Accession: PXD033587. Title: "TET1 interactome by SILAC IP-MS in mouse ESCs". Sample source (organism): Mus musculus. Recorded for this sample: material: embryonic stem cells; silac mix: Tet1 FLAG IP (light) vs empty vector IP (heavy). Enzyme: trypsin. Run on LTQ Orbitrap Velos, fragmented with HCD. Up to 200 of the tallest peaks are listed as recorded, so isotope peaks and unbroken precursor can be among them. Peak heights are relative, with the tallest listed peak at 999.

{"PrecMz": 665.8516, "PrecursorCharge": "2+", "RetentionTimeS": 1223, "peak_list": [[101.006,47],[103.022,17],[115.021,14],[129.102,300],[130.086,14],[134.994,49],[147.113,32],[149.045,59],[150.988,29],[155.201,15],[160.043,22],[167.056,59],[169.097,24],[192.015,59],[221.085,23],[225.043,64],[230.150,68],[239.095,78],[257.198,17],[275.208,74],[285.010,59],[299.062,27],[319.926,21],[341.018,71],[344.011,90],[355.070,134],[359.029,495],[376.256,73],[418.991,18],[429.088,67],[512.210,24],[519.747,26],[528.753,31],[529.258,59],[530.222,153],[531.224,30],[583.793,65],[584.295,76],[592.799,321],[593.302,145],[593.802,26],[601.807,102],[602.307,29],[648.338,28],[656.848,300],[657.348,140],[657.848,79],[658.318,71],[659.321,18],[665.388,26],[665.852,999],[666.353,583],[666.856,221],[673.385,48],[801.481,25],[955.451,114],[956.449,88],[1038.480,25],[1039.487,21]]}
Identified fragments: 147.113 -> y1, 275.208 -> y2, 376.256 -> y3, 673.385 -> y6, 801.481 -> y7, 530.222 -> b4, 658.318 -> b5, 955.451 -> b8, 528.753 -> b9^2, 592.799 -> b10^2, 129.102 -> y1-H2O, 130.086 -> y1-NH3, 257.198 -> y2-H2O, 512.210 -> b4-H2O, 1038.480 -> b9-H2O, 519.747 -> b9-H2O^2, 583.793 -> b10-H2O^2, 656.848 -> p-H2O^2, 665.852 -> p^2, 169.097 -> int(PA), 230.150 -> int(TK), 531.224 -> b4 iso1, 584.295 -> b10-H2O^2 iso1, 593.302 -> b10^2 iso1, 593.802 -> b10^2 iso2, 657.348 -> p-H2O^2 iso1, 657.848 -> p-H2O^2 iso2, 659.321 -> b5 iso1, 666.353 -> p^2 iso1, 666.856 -> p^2 iso2, 956.449 -> b8 iso1, 1039.487 -> b9-H2O iso1
Call: EREDKPAETKK
Certainty: 99%
Lower-ranked matches: none in contention
Elemental formula: C55H95N17O21
Cleavages seen: 5 of 10
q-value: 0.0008
Source protein: LIM domain and actin-binding protein 1 (Lima1, Q9ERG0)
Protein positions: 515-525
Species: Mus musculus
Stretches of unproven order: E1-D4, P6-E8